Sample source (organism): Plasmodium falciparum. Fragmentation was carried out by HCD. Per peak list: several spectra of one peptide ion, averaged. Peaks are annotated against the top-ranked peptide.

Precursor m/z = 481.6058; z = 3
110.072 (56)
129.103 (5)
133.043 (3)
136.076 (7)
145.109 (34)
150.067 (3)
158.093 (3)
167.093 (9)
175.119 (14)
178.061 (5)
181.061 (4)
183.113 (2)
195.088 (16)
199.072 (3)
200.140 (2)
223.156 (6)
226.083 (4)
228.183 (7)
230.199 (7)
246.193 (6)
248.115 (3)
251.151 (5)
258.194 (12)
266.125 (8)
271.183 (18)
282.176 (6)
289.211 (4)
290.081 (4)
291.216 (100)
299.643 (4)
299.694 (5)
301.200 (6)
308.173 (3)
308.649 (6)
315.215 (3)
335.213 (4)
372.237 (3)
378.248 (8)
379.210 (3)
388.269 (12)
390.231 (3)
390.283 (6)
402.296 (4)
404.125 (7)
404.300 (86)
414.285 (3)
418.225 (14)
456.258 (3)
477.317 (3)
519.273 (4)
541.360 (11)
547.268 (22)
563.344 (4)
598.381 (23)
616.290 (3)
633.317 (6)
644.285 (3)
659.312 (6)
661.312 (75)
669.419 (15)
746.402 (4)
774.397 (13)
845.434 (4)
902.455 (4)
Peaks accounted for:
- 291.216: y1 +K[iTRAQ4plex]
- 404.300: y2 +L
- 541.360: y3 +H
- 271.183: y3++
- 598.381: y4 +G
- 299.694: y4++
- 669.419: y5 +A
- 335.213: y5++
- 258.194: b1 +[iTRAQ4plex]-L
- 418.225: b2 +C[Carbamidomethyl]
- 547.268: b3 +E
- 661.312: b4 +N
- 774.397: b5 +I
- 845.434: b6 +A
- 902.455: b7 +G
- 644.285: b4-NH3
- 230.199: a1
- 390.231: a2
- 519.273: a3
- 633.317: a4
- 746.402: a5
- 167.093: int GH-CO
- 195.088: int GH
- 223.156: int HL-CO
- 251.151: int HL
- 266.125: int AGH
- 290.081: int C[Carbamidomethyl]E
- 308.173: int GHL
- 379.210: int IAGH
- 404.125: int C[Carbamidomethyl]EN
- 110.072: immonium H
- 133.043: immonium C(cam)
- 145.109: intact tag
Ranking:
1. [iTRAQ4plex]-LC[Carbamidomethyl]ENIAGHLK[iTRAQ4plex] (prob. 99%)
Modified residues: an iTRAQ 4-plex tag on the N-terminus, carbamidomethylation on C2 and an iTRAQ 4-plex tag on K10
Elemental formula: C57[13C]6H107N17[15N]2O17S
Theoretical neutral mass: 1441.7955 Da
Share of listed intensity explained: 80%
Residues whose order the peaks leave open: none